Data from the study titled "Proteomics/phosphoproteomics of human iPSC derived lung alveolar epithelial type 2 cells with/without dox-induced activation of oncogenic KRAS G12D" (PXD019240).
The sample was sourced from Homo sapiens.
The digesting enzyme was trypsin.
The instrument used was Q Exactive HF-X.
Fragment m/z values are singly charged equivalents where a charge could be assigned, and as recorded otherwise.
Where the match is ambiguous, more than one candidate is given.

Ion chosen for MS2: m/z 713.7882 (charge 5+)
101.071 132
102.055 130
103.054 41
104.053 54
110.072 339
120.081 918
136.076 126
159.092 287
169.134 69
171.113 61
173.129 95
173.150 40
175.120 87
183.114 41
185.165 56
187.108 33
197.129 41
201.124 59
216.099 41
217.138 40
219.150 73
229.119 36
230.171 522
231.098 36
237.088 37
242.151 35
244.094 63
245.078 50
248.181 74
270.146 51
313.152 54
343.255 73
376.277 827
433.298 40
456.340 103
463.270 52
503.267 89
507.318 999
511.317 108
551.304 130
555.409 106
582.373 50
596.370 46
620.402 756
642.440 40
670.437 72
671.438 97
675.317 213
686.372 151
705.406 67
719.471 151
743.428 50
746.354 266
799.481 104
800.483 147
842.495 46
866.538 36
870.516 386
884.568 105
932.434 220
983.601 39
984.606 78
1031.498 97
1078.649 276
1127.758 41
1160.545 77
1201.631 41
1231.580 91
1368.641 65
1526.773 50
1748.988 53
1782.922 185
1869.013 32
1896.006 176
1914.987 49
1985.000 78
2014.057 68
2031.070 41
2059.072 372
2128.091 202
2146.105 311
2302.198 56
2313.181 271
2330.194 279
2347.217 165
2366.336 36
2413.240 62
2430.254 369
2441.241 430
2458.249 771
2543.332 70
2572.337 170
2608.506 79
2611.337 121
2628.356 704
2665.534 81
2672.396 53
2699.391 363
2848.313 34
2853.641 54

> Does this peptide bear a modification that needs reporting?
Yes, namely a TMT 6/10/11-plex tag on the N-terminus, deamidation on N3, a TMT 6/10/11-plex tag on K13 and a TMT 6/10/11-plex tag on K27.

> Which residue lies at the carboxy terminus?
Lysine, i.e. K.

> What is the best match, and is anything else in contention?
(tmt)-ASN(deam)GDAWVEAHGK(tmt)LYSPSQIGAFVLMK(tmt) (fairly confident, 95%)

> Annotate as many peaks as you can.
376.277 is y1+ | 507.318 is y2+ | 620.402 is y3+ | 719.471 is y4+ | 866.538 is y5+ | 503.267 is b3+ | 675.317 is b5+ | 746.354 is b6+ | 932.434 is b7+ | 1031.498 is b8+ | 1160.545 is b9+ | 1231.580 is b10+ | 1368.641 is b11+ | 1782.922 is b13+ | 1896.006 is b14+ | 2059.072 is b15+ | 2146.105 is b16+ | 2330.194 is b18+ | 2458.249 is b19+ | 2628.356 is b21+ | 2699.391 is b22+ | 2128.091 is b16-H2O+ | 2313.181 is b18-NH3+ | 2441.241 is b19-NH3+ | 2611.337 is b21-NH3+ | 2031.070 is a15+ | 2302.198 is a18+ | 2430.254 is a19+ | 171.113 is IG internal | 201.124 is VE-CO internal | 216.099 is SQ internal | 229.119 is VE internal | 242.151 is QI internal | 244.094 is GDA internal | 313.152 is PSQ internal | 101.071 is imm. Q | 102.055 is imm. E | 104.053 is imm. M | 110.072 is imm. H | 120.081 is imm. F | 136.076 is imm. Y | 159.092 is imm. W | 230.171 is tag ion